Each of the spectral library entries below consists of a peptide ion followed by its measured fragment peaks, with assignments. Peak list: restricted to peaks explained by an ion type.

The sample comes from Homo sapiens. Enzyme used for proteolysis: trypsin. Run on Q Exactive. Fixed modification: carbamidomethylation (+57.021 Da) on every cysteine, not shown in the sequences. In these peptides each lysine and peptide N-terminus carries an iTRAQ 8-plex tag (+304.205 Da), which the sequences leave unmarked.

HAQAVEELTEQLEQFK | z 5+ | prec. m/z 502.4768
101.071	334	immonium Q
102.055	390	immonium E
110.072	170	immonium H
221.638	232	b(1) 2+
305.209	189	tag ion
321.186	640	b(3) 2+
356.704	999	b(4) 2+
406.239	311	b(5) 2+
414.274	303	a(1)
442.269	855	b(1)
451.315	836	y(1)
470.760	533	b(6) 2+
513.305	157	b(2)
535.281	707	b(7) 2+
598.384	333	y(2)
633.341	200	b(9)-H2O 2+
641.364	158	b(3)
712.403	195	b(4)
811.469	166	b(5)
Confidence: near certain

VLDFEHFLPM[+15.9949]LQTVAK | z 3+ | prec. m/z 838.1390
110.072	973	immonium H
245.095	367	int PM[+15.9949]
305.209	92	tag ion
358.180	122	int LPM[+15.9949]
404.277	348	b(1)
414.177	72	int FEH
451.315	290	y(1)
486.233	77	int PM[+15.9949]LQ
517.361	122	b(2)
522.352	416	y(2)
523.284	999	b(6) 2+
596.817	281	b(7) 2+
604.353	82	y(8) 2+
621.420	176	y(3)
632.389	416	b(3)
653.360	123	b(8) 2+
722.468	232	y(4)
779.455	126	b(4)
850.525	75	y(5)
908.500	726	b(5)
963.609	102	y(6)
1045.558	210	b(6)
1143.702	188	y(8)-CH4SO
1164.633	66	a(7)
1192.631	132	b(7)
1207.697	74	y(8)
1305.710	117	b(8)
Confidence: near certain

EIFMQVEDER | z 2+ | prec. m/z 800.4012
158.092	94	y(1)-NH3
175.119	538	y(1)
287.134	85	y(2)-NH3
304.161	999	y(2)
305.209	106	tag ion
406.257	81	a(1)
419.189	85	y(3)
434.252	702	b(1)
519.343	75	a(2)
547.337	197	b(2)
694.407	164	b(3)
906.394	87	y(7)
953.505	94	b(5)
1053.464	185	y(8)
1166.552	173	y(9)
Confidence: near certain

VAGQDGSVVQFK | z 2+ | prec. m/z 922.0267
305.209	370	tag ion
376.287	206	a(1)
404.278	999	b(1)
451.317	476	y(1)
475.315	336	b(2)
532.340	124	b(3)
598.382	180	y(2)
660.394	151	b(4)
709.418	103	y(3)-NH3
775.424	203	b(5)
901.461	108	b(7)-H2O
919.476	160	b(7)
1018.547	144	b(8)
1117.618	140	b(9)
Confidence: near certain